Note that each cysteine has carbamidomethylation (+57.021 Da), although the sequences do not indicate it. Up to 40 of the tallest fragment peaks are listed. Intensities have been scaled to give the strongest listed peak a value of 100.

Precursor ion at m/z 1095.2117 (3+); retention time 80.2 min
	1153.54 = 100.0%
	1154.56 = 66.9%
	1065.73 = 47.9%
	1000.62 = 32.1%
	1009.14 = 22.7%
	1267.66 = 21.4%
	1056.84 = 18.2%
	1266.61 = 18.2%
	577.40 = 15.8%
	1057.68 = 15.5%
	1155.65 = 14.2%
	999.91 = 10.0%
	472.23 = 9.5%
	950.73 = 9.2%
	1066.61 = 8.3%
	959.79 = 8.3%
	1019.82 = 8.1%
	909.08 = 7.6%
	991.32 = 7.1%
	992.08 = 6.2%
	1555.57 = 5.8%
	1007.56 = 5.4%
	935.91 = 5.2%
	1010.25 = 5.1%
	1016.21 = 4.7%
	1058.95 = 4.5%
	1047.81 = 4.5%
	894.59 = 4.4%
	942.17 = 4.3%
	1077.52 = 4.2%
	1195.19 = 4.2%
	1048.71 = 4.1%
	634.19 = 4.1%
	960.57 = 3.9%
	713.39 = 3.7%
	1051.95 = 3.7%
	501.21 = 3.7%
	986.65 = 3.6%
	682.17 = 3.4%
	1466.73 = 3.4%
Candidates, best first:
#1 DRNDLVSGIDEFLDQVTVLPPGEWDPSIR picked at isotope +1 | 0.90
Molecular formula: C145H224N38O49
Theoretical neutral mass: 3281.6204 Da
Share of listed intensity explained: 65%
Backbone bonds with an ion: 7 of 28
Observed mass: 3282.613 Da (M+1 peak)
What each peak is:
* 472.23 = y4
* 1153.54 = y10
* 577.40 = y10(2+)
* 1266.61 = y11
* 1466.73 = y13
* 501.21 = b4
* 713.39 = b6
* 909.08 = b16(2+)
* 959.79 = b17(2+)
* 1009.14 = b18(2+)
* 1065.73 = b19(2+)
* 950.73 = b17-H2O(2+)
* 999.91 = b18-H2O(2+)
* 1056.84 = y28(3+) or b19-H2O(2+)
* 1154.56 = y10 13C

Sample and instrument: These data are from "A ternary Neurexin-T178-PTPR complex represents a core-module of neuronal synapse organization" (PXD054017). The study's record names Mus musculus and Rattus norvegicus. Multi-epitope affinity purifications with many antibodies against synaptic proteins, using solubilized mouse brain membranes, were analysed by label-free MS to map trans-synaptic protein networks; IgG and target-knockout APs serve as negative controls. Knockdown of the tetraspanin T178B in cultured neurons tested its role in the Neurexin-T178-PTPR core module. Sample conditions: material: brain membrane fraction; treatment: affinity purification with anti-TAFA2; method: Orbitrap Elite, CID top10. Proteins were cut into peptides with trypsin. Fragmented using CID. Fragments were measured at unit resolution, so match them within 0.5 m/z.